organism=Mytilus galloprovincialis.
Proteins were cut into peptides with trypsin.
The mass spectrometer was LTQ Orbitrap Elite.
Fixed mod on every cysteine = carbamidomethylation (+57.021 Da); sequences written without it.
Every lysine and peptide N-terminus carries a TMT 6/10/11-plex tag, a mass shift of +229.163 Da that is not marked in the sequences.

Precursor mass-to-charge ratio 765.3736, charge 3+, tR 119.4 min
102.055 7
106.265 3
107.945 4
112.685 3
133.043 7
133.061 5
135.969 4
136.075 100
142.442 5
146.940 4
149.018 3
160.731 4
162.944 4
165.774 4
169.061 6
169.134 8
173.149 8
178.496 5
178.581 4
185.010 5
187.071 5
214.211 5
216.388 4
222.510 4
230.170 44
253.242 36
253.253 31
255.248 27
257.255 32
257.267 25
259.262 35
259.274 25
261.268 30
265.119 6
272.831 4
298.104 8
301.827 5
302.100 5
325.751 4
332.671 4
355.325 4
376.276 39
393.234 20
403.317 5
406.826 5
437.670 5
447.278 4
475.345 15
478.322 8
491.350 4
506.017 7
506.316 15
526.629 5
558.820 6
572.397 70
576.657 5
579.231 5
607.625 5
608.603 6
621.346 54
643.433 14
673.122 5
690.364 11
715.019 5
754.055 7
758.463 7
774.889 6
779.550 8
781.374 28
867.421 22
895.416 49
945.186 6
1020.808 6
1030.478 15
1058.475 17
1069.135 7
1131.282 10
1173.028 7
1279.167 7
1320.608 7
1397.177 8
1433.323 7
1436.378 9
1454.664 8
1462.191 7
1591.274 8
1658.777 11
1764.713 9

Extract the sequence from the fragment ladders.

A neutral mass of 2293.099 Da follows from the precursor at m/z 765.3736 with charge 3+.

y ions in order from the C-terminus, measured from water plus a proton (19.018):
y1 376.276: +357.258 = K(+229.16)
y2 475.345: +99.069 = V
y3 572.397: +97.052 = P
y4 643.433: +71.036 = A
y5 758.463: +115.030 = D
Final y -> MH+: 1535.64 = unidentified residues

Series: b; read from: N-terminus; start: a proton (1.007):
b1 393.234: +392.227 = Y with the terminal +229.16
b2 506.316: +113.082 = L/I
b3 621.346: +115.030 = D
b4 781.374: +160.028 = C(+57.02)
b5 895.416: +114.042 = N
b6 1058.475: +163.059 = Y

Across the two ladders, b 1058.475 to the complement of y 758.463: 478.18 = unidentified residues

Putting the steps together: YLDCNY[478.18]DAPVK. This is not a full sequence. L = Leu or Ile.

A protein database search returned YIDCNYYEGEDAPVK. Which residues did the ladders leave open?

The gap of 478.18 is YEGE, calculated 478.170.
Whole peptide: calculated 2293.098 Da, measured 2293.099.

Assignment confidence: firm, 99%
Peak labels: imm(E) = 102.055; imm(C(cam)) = 133.043; imm(Y) = 136.075; cleaved tag = 230.170; GED internal = 302.100; y1 = 376.276; b1 = 393.234; y2 = 475.345; a2 = 478.322; b2 = 506.316; y3 = 572.397; b3 = 621.346; y4 = 643.433; y5 = 758.463; b4 = 781.374; a5 = 867.421; b5 = 895.416; b6 = 1058.475